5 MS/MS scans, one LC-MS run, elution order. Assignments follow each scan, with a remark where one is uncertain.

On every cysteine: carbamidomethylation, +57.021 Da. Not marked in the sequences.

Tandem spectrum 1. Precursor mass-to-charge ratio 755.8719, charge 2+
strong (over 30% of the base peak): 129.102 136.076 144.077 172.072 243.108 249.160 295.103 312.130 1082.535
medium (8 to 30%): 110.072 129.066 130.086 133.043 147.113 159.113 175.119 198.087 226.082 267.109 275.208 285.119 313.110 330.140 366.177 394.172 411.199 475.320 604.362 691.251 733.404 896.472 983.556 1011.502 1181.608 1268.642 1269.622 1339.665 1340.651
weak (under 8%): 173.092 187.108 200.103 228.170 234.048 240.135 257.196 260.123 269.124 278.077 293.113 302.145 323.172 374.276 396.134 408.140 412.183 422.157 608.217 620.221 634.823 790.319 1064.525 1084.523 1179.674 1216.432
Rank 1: [+43.0058]-QASVADYEETVKK (confidence 0.99)
Annotated peaks: y1 = 147.113 | y2 = 275.208 | y3 = 374.276 | y4 = 475.320 | y5 = 604.362 | y6 = 733.404 | y7 = 896.472 | y8 = 1011.502 | y9 = 1082.535 | y10 = 1181.608 | y11 = 1268.642 | y11(2+) = 634.823 | y12 = 1339.665 | b1 = 172.072 | b2 = 243.108 | b3 = 330.140 | y1-18 = 129.102 | y1-17 = 130.086 | y2-18 = 257.196 | y9-18 = 1064.525 | b2-17 = 226.082 | b3-18 = 312.130 | b3-17 = 313.110 | b4-18 = 411.199 | b4-17 = 412.183 | a1 = 144.077 | a3 = 302.145 | internal SV-28 = 159.113 | internal SV = 187.108 | internal VK = 228.170 | internal YE = 293.113 | internal DYE = 408.140 | internal YEE = 422.157 | imm(Y) = 136.076

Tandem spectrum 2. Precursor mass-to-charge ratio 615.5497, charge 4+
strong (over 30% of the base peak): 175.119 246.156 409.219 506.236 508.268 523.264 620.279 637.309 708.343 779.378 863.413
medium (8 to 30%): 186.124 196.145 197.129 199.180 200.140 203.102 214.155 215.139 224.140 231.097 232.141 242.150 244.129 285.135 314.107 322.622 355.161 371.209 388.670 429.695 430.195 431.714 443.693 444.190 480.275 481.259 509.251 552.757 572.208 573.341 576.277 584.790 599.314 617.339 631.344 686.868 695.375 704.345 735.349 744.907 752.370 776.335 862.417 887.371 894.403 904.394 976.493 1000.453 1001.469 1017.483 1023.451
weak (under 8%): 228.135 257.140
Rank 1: [+43.0058]-QLFHPEQ[+0.9840]LITGKEDAANNYAR (confidence 0.35); else [+43.0058]-Q[+0.9840]LFHPEQLITGKEDAANNYAR (confidence 0.30); else [+43.0058]-QLFHPEQLITGKEDAANNYAR selected as M+1 (confidence 0.25)
Annotated peaks (first sequence): y1 = 175.119 | y2 = 246.156 | y3 = 409.219 | y4 = 523.264 | y5 = 637.309 | y6 = 708.343 | y7 = 779.378 | y8 = 894.403 | y9 = 1023.451 | y10(2+) = 576.277 | y4-17 = 506.236 | y5-17 = 620.279 | b18-17(2+) = 1017.483 | internal GKED = 430.195

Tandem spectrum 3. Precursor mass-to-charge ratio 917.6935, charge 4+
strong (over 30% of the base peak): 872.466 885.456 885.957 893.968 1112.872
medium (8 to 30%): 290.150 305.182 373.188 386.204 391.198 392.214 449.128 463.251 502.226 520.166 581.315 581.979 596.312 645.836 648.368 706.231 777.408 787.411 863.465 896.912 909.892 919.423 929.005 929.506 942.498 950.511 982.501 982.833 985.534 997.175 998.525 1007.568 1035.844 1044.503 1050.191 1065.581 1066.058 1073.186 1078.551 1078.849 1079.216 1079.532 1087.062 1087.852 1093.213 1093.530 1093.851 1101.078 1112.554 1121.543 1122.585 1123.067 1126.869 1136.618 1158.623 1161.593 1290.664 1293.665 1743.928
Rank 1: [+43.0058]-AAFTECCQAADKAACLLPKLDELRDEGKASSAK (confidence 0.80); else AAFTECCQAADK[+43.0058]AACLLPKLDELRDEGKASSAK (confidence 0.20)
Same sequence; the site is what is uncertain.
Annotated peaks (first sequence): y3 = 305.182 | y4 = 392.214 | y5 = 463.251 | y7 = 648.368 | y8 = 777.408 | y11(2+) = 581.315 | y12 = 1290.664 | y12(2+) = 645.836 | y16 = 1743.928 | y16(2+) = 872.466 | y16(3+) = 581.979 | y17(2+) = 929.005 | y19(2+) = 1065.581 | y20(2+) = 1101.078 | y21(2+) = 1136.618 | y24(2+) = 1293.665 | y27(3+) = 982.501 | y28(3+) = 1035.844 | y29(3+) = 1078.849 | y30(3+) = 1112.554 | y16-18(2+) = 863.465 | internal AADK = 386.204 | internal CCQ = 449.128 | internal CCQA = 520.166 | y17(2+) M+1 = 929.506 | y27(3+) M+1 = 982.833

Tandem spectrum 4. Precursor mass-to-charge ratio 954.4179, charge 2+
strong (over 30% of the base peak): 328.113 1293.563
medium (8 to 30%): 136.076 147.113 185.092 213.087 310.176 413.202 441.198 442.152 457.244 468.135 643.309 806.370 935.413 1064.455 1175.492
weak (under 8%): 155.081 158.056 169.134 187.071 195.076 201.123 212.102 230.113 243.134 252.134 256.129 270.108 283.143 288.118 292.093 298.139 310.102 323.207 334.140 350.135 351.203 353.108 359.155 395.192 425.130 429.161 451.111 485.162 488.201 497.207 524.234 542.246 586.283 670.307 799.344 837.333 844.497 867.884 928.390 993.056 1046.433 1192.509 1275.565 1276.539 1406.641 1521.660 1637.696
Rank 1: [+42.0106]-NTEDITQEEYGEFYK (confidence 0.99)
Annotated peaks: y1 = 147.113 | y2 = 310.176 | y3 = 457.244 | y4 = 586.283 | y5 = 643.309 | y6 = 806.370 | y7 = 935.413 | y8 = 1064.455 | y9 = 1192.509 | y10 = 1293.563 | y11 = 1406.641 | y12 = 1521.660 | y8-18 = 1046.433 | y9-17 = 1175.492 | y10-18 = 1275.565 | y10-17 = 1276.539 | a2 = 230.113 | a3 = 359.155 | internal GEF = 334.140 | internal EYG = 350.135 | internal TQEE = 488.201 | imm(Y) = 136.076

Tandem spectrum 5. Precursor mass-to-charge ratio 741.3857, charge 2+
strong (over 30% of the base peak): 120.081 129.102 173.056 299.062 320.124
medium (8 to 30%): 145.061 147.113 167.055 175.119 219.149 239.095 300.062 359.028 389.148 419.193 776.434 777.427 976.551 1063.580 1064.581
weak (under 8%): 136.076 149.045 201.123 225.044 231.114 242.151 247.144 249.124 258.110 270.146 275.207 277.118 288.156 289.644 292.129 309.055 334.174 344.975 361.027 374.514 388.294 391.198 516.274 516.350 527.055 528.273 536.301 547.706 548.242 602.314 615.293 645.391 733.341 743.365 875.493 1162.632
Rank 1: [+43.0058]-EFVSTVMEQLKK (confidence 0.99)
Annotated peaks: y1 = 147.113 | y2 = 275.207 | y3 = 388.294 | y4 = 516.350 | y5 = 645.391 | y6 = 776.434 | y7 = 875.493 | y8 = 976.551 | y9 = 1063.580 | b1 = 173.056 | b2 = 320.124 | b3 = 419.193 | y1-18 = 129.102 | a1 = 145.061 | a2 = 292.129 | a3 = 391.198 | internal TV = 201.123 | internal FV-28 = 219.149 | internal VM = 231.114 | internal QL = 242.151 | internal FV = 247.144 | internal EQ = 258.110 | internal VST-18 = 270.146 | internal VST = 288.156 | internal FVS = 334.174 | internal MEQ = 389.148 | imm(F) = 120.081

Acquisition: Source organism: Homo sapiens. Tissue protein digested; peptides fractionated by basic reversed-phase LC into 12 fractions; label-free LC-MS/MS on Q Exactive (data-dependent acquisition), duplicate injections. Experimental condition: material: lung tissue; clinical group: lung squamous cell carcinoma tumor; method: label-free LC-MS/MS, Q Exactive, basic reversed-phase fractionation; fraction: bRPLC fraction 12. The sample was digested using trypsin. Note that fragmentation was by HCD.